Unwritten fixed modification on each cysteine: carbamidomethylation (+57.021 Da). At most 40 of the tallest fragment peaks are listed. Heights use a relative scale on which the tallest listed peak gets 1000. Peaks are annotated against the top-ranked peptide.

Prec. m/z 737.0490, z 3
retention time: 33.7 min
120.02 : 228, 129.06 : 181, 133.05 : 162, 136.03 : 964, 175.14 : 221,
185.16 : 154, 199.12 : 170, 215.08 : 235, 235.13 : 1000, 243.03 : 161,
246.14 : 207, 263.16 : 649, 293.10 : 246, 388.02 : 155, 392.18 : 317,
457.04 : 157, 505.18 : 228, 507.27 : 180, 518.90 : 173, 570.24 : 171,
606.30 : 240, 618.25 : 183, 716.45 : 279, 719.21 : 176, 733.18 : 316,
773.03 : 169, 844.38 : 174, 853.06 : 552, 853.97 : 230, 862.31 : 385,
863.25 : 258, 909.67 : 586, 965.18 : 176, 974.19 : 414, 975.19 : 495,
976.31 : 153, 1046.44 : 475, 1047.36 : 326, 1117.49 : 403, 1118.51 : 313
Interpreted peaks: a2 235.13, immonium Y 136.03, b2 263.16, y16^2+ 909.67, y15^2+ or b15^2+ 853.06, y9 1046.44, y17^2+ 974.19, y10 1117.49, y7 862.31, y9 M+1 1047.36, b3 392.18, y6 733.18, y10 M+1 1118.51, y13^2+ 716.45, y7 M+1 863.25, y4 or b4 505.18, y1 175.14, y5 618.25, y14^2+ 773.03
Candidate: VYEICLNSLAALEDIAMKR
Assignment confidence: very high, 99%
Monoisotopic mass: 2208.1283 Da
Mass error: -1.4 ppm
Share of listed intensity explained: 66%
Precursor neutral mass: 2208.125 Da

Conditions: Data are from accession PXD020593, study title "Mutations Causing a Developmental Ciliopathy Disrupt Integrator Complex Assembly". The study's record names Drosophila melanogaster and Homo sapiens. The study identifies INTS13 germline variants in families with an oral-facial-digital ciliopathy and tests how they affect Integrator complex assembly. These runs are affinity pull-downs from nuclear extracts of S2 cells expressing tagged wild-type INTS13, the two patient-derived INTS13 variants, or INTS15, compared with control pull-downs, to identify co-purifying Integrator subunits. Proteolysis: trypsin. Data acquired on Orbitrap Fusion. Fragment tolerance: 0.5 m/z.